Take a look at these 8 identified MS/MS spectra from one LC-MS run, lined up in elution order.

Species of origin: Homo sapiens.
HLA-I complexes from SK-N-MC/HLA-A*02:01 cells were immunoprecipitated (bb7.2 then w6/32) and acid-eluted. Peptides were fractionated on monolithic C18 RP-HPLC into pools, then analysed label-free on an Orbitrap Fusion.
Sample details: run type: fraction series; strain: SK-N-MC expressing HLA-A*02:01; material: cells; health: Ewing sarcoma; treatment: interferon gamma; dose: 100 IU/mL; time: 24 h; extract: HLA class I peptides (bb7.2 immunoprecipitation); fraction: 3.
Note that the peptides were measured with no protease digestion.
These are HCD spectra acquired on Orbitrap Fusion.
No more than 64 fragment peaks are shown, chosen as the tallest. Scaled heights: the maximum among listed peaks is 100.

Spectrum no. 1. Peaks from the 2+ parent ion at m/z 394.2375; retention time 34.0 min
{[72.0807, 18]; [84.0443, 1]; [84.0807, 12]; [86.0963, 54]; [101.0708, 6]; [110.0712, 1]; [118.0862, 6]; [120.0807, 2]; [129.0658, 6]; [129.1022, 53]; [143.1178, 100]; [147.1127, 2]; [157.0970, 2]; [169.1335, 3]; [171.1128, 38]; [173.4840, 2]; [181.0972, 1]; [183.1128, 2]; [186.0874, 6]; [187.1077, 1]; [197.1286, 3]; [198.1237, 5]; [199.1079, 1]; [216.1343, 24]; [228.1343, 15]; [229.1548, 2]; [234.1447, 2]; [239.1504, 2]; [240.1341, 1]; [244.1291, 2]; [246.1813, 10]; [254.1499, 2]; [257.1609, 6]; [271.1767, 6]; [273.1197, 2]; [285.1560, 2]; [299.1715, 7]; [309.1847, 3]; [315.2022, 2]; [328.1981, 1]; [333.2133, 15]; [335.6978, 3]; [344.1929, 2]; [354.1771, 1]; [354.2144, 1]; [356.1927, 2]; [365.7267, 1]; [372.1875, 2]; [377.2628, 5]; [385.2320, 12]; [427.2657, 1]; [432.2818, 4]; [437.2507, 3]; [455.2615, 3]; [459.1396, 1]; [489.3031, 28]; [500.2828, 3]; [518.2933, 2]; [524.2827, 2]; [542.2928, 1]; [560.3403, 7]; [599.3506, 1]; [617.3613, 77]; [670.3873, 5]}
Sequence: GLGAGVSKV (99%)
PTMs: none | Calculated mass: 786.4600 Da
Peaks accounted for: 72.0807 (imm. V), 84.0807 (imm. K-NH3), 86.0963 (imm. L/I), 101.0708 (int GA-CO), 118.0862 (y1), 129.0658 (int GA), 129.1022 (int GV-CO), 143.1178 (a2), 157.0970 (int GV), 171.1128 (b2), 186.0874 (int GAG), 187.1077 (int VS), 198.1237 (int SK-H2O), 216.1343 (int SK), 228.1343 (b3), 229.1548 (y2-NH3), 244.1291 (int GVS), 246.1813 (y2), 271.1767 (a4), 285.1560 (int GAGV), 299.1715 (b4), 309.1847 (y7^2), 315.2022 (y3-H2O), 328.1981 (a5), 333.2133 (y3), 335.6978 (b8^2), 356.1927 (b5), 365.7267 (y8^2), 385.2320 (p-H2O^2), 427.2657 (a6), 432.2818 (y4), 437.2507 (b6-H2O), 455.2615 (b6), 489.3031 (y5), 524.2827 (b7-H2O), 542.2928 (b7), 560.3403 (y6), 599.3506 (y7-H2O), 617.3613 (y7), 670.3873 (b8)

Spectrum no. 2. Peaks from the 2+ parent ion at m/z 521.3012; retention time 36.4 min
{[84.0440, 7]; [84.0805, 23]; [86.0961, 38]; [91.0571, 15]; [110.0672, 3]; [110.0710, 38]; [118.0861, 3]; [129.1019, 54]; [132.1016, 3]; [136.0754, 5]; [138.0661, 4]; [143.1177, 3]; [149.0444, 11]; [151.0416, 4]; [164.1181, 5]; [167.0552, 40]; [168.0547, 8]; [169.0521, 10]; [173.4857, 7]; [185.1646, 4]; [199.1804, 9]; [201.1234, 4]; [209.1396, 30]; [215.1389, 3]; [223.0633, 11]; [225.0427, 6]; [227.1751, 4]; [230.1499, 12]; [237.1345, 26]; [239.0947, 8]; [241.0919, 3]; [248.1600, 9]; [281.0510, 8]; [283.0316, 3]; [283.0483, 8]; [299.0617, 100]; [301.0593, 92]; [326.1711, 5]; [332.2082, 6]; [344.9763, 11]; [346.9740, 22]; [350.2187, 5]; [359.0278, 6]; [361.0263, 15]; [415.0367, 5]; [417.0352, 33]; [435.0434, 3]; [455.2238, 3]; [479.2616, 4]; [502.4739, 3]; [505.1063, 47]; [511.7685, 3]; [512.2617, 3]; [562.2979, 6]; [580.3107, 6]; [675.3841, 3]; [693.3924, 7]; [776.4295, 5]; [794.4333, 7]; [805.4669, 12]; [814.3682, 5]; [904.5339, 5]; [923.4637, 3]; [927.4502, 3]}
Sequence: HVIETLTKT (99%)
PTMs: none | Calculated mass: 1040.5866 Da
Peaks accounted for: 84.0440 (imm. E-H2O), 84.0805 (imm. K-NH3), 86.0961 (imm. L/I), 110.0710 (imm. H), 209.1396 (a2), 230.1499 (y2-H2O), 237.1345 (b2), 248.1600 (y2), 332.2082 (b3-H2O), 350.2187 (b3), 479.2616 (b4), 562.2979 (b5-H2O), 580.3107 (b5), 675.3841 (b6-H2O), 693.3924 (b6), 776.4295 (b7-H2O), 794.4333 (b7), 805.4669 (y7), 904.5339 (y8)

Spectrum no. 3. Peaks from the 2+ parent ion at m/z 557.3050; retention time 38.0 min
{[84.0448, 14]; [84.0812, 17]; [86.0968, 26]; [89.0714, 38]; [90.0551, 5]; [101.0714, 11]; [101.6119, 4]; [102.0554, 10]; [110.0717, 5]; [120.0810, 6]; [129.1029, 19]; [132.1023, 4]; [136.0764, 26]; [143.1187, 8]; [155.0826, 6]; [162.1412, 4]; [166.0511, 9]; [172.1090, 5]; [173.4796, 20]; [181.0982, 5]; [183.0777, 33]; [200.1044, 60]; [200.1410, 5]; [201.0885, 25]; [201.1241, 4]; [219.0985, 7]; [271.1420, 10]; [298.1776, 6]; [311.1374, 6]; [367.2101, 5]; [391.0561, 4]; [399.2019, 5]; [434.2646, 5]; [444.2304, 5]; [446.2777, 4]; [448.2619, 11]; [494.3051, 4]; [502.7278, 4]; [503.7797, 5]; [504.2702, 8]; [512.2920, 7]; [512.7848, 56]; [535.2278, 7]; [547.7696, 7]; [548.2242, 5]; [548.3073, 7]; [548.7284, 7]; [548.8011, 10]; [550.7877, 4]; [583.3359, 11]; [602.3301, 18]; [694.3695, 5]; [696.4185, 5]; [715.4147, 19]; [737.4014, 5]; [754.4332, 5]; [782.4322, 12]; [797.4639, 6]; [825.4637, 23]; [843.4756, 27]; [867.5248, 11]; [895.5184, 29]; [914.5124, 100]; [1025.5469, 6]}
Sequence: AQAQLRNLEA (99%)
PTMs: none | Calculated mass: 1112.5938 Da
Peaks accounted for: 84.0448 (imm. E-H2O), 86.0968 (imm. L/I), 90.0551 (y1), 101.0714 (imm. Q), 102.0554 (imm. E), 172.1090 (a2), 183.0777 (b2-NH3), 200.1044 (b2), 201.0885 (y2-H2O), 219.0985 (y2), 271.1420 (b3), 399.2019 (b4), 448.2619 (b8^2), 503.7797 (b9-H2O^2), 504.2702 (b9-NH3^2), 512.2920 (b5), 512.7848 (b9^2), 548.3073 (p-H2O^2), 602.3301 (y5), 715.4147 (y6), 754.4332 (a7), 782.4322 (b7), 825.4637 (y7-H2O), 843.4756 (y7), 867.5248 (a8), 895.5184 (b8), 914.5124 (y8), 1025.5469 (y9-NH3)

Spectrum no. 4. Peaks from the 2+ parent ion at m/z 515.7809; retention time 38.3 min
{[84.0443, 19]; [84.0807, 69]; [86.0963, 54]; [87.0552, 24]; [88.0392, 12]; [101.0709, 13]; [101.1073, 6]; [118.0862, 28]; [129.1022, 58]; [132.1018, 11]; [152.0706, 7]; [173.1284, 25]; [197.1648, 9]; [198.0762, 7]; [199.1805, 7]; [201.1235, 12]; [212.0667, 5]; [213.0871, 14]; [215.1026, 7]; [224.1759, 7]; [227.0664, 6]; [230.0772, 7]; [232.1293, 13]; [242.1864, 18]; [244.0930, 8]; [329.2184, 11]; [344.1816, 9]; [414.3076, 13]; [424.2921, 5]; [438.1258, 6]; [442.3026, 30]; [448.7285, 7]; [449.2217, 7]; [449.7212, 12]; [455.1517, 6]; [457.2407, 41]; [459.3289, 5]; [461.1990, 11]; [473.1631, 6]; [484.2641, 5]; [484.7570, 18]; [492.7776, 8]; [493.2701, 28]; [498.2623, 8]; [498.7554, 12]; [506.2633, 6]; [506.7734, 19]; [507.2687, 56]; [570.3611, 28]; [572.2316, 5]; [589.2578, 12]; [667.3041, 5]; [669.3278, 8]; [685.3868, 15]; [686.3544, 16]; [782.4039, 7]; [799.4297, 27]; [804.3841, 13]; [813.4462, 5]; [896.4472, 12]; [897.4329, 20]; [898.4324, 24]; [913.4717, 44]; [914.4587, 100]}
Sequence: KLSIQDNNV (99%)
PTMs: none | Calculated mass: 1029.5455 Da
Peaks accounted for: 84.0443 (imm. Q-NH3), 84.0807 (imm. K-NH3), 86.0963 (imm. L/I), 87.0552 (imm. N), 88.0392 (imm. D), 101.0709 (imm. Q), 101.1073 (a1), 118.0862 (y1), 173.1284 (int LS-CO), 201.1235 (int LS), 215.1026 (y2-NH3), 224.1759 (b2-H2O), 230.0772 (int DN), 232.1293 (y2), 242.1864 (b2), 244.0930 (int QD), 329.2184 (b3), 414.3076 (a4), 424.2921 (b4-H2O), 442.3026 (b4), 448.7285 (b8-NH3^2), 457.2407 (b8^2), 461.1990 (y4), 506.7734 (p-H2O^2), 507.2687 (p-NH3^2), 570.3611 (b5), 572.2316 (y5-NH3), 589.2578 (y5), 685.3868 (b6), 782.4039 (b7-NH3), 799.4297 (b7), 896.4472 (b8-NH3), 913.4717 (b8)

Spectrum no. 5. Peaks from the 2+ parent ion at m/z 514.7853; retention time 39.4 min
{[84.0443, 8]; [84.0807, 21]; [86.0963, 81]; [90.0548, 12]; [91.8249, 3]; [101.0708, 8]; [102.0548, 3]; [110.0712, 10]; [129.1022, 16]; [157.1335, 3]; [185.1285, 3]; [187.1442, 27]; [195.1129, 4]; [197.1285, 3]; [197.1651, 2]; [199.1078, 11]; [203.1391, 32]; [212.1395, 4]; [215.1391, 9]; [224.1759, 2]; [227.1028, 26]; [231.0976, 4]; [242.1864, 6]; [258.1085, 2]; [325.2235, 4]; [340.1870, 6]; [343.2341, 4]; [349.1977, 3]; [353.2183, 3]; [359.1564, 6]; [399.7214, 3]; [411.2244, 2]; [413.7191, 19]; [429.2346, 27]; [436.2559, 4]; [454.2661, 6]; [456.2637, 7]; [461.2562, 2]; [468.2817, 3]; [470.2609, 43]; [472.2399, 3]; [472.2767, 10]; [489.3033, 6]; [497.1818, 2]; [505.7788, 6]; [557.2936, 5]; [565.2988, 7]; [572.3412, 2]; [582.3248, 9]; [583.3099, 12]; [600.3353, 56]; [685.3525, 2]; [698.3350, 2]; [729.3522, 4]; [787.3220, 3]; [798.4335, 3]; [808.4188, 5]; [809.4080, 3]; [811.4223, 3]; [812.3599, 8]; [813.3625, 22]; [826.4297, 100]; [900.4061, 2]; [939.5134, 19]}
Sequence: KLTEQPELA (99%)
PTMs: none | Calculated mass: 1027.5550 Da
Peaks accounted for: 84.0443 (imm. E-H2O), 84.0807 (imm. K-NH3), 86.0963 (imm. L/I), 90.0548 (y1), 101.0708 (imm. Q), 102.0548 (imm. E), 185.1285 (y2-H2O), 187.1442 (int LT-CO), 197.1285 (int LT-H2O), 199.1078 (int PE-CO), 203.1391 (y2), 215.1391 (int LT), 224.1759 (b2-H2O), 227.1028 (int PE), 231.0976 (int TE), 242.1864 (b2), 258.1085 (int EQ), 325.2235 (b3-H2O), 340.1870 (int PEL), 343.2341 (b3), 349.1977 (b6^2), 359.1564 (int TEQ), 411.2244 (y4-H2O), 413.7191 (b7^2), 429.2346 (y4), 454.2661 (b4-H2O), 461.2562 (b8-H2O^2), 470.2609 (b8^2), 472.2399 (int LTEQ), 472.2767 (b4), 505.7788 (p-H2O^2), 557.2936 (y5), 572.3412 (a5), 582.3248 (b5-H2O), 583.3099 (b5-NH3), 600.3353 (b5), 798.4335 (a7), 808.4188 (b7-H2O), 809.4080 (b7-NH3), 826.4297 (b7), 939.5134 (b8)

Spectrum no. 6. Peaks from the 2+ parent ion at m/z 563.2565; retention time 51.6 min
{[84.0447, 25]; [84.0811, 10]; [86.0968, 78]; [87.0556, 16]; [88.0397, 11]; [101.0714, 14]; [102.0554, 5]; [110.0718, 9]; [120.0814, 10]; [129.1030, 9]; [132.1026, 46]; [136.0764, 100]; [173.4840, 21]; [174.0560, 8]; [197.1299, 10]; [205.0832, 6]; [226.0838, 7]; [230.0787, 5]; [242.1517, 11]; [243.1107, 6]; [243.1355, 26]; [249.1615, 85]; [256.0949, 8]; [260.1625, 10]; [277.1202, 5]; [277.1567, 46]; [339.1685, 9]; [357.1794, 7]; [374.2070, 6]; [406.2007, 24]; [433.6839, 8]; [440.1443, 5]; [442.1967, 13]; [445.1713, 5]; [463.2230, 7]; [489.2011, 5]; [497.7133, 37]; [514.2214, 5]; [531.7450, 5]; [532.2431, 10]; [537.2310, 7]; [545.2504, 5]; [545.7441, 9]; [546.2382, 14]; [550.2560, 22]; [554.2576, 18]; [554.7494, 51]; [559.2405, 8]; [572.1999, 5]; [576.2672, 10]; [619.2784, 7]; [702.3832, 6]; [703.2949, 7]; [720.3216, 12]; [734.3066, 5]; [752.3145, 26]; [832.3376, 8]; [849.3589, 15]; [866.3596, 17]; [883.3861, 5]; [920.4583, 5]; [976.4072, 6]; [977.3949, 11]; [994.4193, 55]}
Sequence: YLEGSSDNQL (99%)
PTMs: none | Calculated mass: 1124.4986 Da
Peaks accounted for: 84.0447 (imm. E-H2O), 86.0968 (imm. L/I), 87.0556 (imm. N), 88.0397 (imm. D), 101.0714 (imm. Q), 102.0554 (imm. E), 132.1026 (y1), 136.0764 (imm. Y), 230.0787 (int DN), 242.1517 (y2-H2O), 243.1107 (int NQ), 243.1355 (y2-NH3), 249.1615 (a2), 260.1625 (y2), 277.1567 (b2), 357.1794 (y3-NH3), 374.2070 (y3), 406.2007 (b3), 445.1713 (int SDNQ), 463.2230 (b4), 532.2431 (b5-H2O), 550.2560 (b5), 554.2576 (p-H2O^2), 554.7494 (p-NH3^2), 559.2405 (y5-NH3), 576.2672 (y5), 619.2784 (b6-H2O), 703.2949 (y7-NH3), 720.3216 (y7), 734.3066 (b7-H2O), 752.3145 (b7), 832.3376 (y8-NH3), 849.3589 (y8), 866.3596 (b8), 976.4072 (b9-H2O), 977.3949 (b9-NH3), 994.4193 (b9)

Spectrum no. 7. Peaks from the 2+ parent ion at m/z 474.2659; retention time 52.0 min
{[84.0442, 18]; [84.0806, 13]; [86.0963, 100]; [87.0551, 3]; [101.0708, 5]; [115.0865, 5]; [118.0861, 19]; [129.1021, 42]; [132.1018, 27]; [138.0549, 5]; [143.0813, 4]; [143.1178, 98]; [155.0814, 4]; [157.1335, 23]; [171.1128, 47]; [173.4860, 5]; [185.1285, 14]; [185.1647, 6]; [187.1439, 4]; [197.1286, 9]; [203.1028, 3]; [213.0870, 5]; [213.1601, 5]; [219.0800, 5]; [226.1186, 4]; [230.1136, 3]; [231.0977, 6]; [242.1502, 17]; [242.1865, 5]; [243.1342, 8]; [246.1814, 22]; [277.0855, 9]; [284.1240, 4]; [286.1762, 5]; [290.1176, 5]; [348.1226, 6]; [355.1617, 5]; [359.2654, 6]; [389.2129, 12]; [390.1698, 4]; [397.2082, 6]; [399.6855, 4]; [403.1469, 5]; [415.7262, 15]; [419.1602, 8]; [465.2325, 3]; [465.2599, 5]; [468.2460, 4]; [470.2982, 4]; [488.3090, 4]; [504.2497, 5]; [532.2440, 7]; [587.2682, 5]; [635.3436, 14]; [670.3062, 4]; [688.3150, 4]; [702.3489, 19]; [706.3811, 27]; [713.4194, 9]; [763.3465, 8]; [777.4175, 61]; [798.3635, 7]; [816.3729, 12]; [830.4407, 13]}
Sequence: GLAAM[+15.9949]ELKV (99%)
PTMs: oxidation on M5 | Calculated mass: 946.5158 Da
Peaks accounted for: 84.0442 (imm. E-H2O), 84.0806 (imm. K-NH3), 86.0963 (imm. L/I), 115.0865 (int AA-CO), 118.0861 (y1), 143.0813 (int AA), 143.1178 (a2), 171.1128 (b2), 219.0800 (int AM[+15.9949]), 242.1502 (b3), 242.1865 (int LK), 243.1342 (int EL), 246.1814 (y2), 277.0855 (int M[+15.9949]E), 290.1176 (int AAM[+15.9949]), 348.1226 (int AM[+15.9949]E), 359.2654 (y3), 389.2129 (y7^2), 390.1698 (int M[+15.9949]EL), 415.7262 (b8^2), 419.1602 (int AAM[+15.9949]E), 465.2599 (p-H2O^2), 470.2982 (y4-H2O), 488.3090 (y4), 635.3436 (y5), 702.3489 (b7), 706.3811 (y6), 713.4194 (y7-CH4SO), 777.4175 (y7), 830.4407 (b8)
Further peaks fit a co-eluting peptide: ALTEGDTQL, charge 2, m/z 474.24; its peaks: 132.1018 (y1), 185.1285 (b2), 286.1762 (b3), 587.2682 (b6), 688.3150 (b7), 763.3465 (y7), 816.3729 (b8)

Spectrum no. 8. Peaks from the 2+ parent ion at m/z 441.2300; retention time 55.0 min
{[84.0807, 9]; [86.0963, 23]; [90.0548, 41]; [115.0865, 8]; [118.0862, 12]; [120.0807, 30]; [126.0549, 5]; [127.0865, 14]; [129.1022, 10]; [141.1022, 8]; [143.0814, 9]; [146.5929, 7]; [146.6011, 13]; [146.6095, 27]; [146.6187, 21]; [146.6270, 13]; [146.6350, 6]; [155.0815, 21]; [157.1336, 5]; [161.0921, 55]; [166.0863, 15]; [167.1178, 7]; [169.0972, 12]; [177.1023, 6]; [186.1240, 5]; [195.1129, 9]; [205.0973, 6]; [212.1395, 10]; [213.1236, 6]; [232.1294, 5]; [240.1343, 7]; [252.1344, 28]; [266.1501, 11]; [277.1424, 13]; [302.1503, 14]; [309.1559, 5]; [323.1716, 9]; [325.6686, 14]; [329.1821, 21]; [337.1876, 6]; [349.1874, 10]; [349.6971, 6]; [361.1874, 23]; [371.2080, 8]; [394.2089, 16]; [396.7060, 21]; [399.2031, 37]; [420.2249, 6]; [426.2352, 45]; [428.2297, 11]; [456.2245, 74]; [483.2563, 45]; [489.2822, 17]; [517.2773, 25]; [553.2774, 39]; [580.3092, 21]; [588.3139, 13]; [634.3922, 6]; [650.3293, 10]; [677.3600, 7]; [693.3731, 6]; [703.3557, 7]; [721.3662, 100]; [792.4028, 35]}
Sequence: FGPPGPPAAA (98%)
PTMs: none | Calculated mass: 880.4443 Da
Peaks accounted for: 90.0548 (y1), 120.0807 (imm. F), 127.0865 (int GP-CO), 141.1022 (int PA-CO), 143.0814 (y2-H2O), 155.0815 (int GP), 161.0921 (y2), 167.1178 (int PP-CO), 169.0972 (int PA), 177.1023 (a2), 195.1129 (int PP), 205.0973 (b2), 232.1294 (y3), 240.1343 (int PAA), 252.1344 (int GPP), 266.1501 (int PPA), 302.1503 (b3), 309.1559 (int GPPG), 323.1716 (int GPPA), 329.1821 (y4), 337.1876 (int PPAA), 349.1874 (int PPGP), 371.2080 (a4), 399.2031 (b4), 420.2249 (int PGPPA), 426.2352 (y5), 428.2297 (a5), 456.2245 (b5), 483.2563 (y6), 517.2773 (int PPGPPA), 553.2774 (b6), 580.3092 (y7), 650.3293 (b7), 677.3600 (y8), 693.3731 (a8), 703.3557 (b8-H2O), 721.3662 (b8), 792.4028 (b9)